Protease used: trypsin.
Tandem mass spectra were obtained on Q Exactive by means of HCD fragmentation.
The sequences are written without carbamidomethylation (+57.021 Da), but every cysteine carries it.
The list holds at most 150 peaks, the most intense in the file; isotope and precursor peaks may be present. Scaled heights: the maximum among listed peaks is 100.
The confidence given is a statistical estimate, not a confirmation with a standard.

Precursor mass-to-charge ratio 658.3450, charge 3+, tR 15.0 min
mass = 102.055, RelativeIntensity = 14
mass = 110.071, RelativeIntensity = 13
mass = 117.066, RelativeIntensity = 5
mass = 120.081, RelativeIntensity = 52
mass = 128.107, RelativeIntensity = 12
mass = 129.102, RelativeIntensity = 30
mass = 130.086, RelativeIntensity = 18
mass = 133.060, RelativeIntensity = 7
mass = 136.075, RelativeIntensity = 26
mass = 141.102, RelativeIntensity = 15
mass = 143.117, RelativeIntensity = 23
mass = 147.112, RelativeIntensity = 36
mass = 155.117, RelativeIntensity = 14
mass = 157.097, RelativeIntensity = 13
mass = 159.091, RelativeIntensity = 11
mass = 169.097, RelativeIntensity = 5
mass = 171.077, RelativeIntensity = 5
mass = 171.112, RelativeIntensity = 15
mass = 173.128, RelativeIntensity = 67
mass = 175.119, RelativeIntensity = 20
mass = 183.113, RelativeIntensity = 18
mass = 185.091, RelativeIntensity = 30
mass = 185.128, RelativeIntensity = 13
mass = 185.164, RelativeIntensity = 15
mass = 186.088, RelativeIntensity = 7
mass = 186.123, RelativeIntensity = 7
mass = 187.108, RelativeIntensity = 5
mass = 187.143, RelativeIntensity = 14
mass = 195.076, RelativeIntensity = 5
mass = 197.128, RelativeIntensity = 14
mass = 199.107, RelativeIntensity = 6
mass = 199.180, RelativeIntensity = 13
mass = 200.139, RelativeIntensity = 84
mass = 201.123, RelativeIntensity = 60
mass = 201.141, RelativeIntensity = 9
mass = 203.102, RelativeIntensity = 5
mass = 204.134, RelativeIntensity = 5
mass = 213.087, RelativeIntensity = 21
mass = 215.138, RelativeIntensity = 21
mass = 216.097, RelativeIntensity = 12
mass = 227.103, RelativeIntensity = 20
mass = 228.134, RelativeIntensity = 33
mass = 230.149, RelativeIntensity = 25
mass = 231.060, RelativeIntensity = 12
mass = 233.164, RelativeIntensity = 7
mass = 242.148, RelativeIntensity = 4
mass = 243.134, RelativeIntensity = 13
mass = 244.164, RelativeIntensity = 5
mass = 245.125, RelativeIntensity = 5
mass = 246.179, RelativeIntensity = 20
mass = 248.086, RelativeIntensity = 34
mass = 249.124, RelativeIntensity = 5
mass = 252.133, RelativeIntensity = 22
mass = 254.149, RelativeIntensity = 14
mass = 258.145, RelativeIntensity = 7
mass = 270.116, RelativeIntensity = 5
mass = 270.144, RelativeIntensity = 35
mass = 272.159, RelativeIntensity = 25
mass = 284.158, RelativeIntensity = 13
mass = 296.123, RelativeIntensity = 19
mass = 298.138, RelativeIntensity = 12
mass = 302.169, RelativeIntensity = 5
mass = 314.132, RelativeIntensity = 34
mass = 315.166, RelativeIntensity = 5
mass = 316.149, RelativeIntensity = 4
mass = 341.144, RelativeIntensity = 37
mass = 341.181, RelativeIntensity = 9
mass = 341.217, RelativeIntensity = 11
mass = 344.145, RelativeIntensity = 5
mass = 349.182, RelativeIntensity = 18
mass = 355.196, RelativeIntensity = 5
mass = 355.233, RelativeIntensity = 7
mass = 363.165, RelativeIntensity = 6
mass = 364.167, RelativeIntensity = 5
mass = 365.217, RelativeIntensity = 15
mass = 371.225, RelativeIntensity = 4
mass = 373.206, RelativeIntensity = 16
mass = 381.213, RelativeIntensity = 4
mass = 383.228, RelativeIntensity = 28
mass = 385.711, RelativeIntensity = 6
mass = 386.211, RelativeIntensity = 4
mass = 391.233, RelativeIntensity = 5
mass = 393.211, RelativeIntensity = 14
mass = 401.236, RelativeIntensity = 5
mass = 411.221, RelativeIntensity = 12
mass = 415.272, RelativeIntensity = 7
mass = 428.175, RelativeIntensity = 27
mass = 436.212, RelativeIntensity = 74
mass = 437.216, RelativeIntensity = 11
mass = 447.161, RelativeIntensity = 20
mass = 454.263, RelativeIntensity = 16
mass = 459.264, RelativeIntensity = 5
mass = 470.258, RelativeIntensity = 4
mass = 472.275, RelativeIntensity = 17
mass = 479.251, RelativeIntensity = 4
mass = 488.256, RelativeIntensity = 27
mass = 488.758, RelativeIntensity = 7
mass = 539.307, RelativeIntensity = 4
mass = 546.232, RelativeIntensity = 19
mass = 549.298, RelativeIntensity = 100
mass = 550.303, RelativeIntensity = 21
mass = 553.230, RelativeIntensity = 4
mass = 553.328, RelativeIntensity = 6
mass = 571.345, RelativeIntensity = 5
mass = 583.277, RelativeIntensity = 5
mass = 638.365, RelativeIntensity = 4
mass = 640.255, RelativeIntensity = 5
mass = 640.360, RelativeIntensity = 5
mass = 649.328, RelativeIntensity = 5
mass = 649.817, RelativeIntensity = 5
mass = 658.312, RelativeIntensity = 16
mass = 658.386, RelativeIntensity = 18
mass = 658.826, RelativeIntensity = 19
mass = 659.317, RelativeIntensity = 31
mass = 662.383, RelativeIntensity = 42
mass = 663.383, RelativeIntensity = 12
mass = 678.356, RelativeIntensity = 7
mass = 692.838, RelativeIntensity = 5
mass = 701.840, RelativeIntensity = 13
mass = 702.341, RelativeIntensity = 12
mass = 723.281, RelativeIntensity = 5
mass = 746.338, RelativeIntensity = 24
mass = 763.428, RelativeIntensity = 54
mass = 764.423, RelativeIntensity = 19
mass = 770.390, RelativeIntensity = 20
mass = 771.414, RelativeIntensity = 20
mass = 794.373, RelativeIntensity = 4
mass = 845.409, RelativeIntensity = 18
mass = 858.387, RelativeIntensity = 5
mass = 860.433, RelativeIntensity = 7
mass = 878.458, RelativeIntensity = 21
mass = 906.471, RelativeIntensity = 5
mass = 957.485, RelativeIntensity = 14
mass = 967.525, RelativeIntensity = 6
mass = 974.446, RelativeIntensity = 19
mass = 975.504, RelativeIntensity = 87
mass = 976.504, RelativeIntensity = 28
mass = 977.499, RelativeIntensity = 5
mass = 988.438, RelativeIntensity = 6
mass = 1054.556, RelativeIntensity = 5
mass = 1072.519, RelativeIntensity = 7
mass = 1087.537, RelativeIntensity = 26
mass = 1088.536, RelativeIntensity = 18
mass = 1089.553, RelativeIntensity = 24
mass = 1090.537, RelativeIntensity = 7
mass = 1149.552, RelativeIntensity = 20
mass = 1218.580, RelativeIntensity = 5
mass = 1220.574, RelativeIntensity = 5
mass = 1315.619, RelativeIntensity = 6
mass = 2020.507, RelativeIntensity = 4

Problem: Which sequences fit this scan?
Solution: VTSIAVSPENPDTIISSSR [99%]

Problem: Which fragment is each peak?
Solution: 175.119 y(1) +R, 349.182 y(3) +SS, 436.212 y(4) +S, 549.298 y(5) +I, 662.383 y(6) +I, 763.428 y(7) +T, 878.458 y(8) +D, 975.504 y(9) +P, 488.256 y(9)(2+), 1089.553 y(10) +N, 1218.580 y(11) +E, 701.840 y(13)(2+) +SP, 201.123 b(2) +VT, 401.236 b(4) +SI, 472.275 b(5) +A, 571.345 b(6) +V, 245.125 y(2)-NH3, 373.206 y(7)-H2O(2+), 860.433 y(8)-H2O, 957.485 y(9)-H2O, 479.251 y(9)-H2O(2+), 1072.519 y(10)-NH3, 649.328 y(12)-H2O(2+), 649.817 y(12)-NH3(2+), 692.838 y(13)-H2O(2+), 183.113 b(2)-H2O, 270.144 b(3)-H2O, 383.228 b(4)-H2O, 454.263 b(5)-H2O, 553.328 b(6)-H2O, 640.360 b(7)-H2O, 173.128 a(2), 254.149 internal SIA-H2O, 258.145 internal AVS, 272.159 internal SIA, 284.158 internal VSP, 296.123 internal SPE-H2O, 302.169 internal TSI, 314.132 internal SPE, 341.144 internal PEN, 355.196 internal AVSP, 371.225 internal SIAV, 428.175 internal SPEN, 102.055 E immonium, 437.216 y(4) M+1, 488.758 y(9)(2+) M+1, 550.303 y(5) M+1, 663.383 y(6) M+1, 702.341 y(13)(2+) M+1, 976.504 y(9) M+1, 977.499 y(9) M+2

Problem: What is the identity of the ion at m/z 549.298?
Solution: m/z 549.298 represents y(5), namely the last 5 residues (ISSSR), charge 1+.

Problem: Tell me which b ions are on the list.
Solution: b2, b4, b5 and b6.

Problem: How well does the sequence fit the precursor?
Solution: That is an error of +0.9 ppm, since the calculated m/z is 658.3444.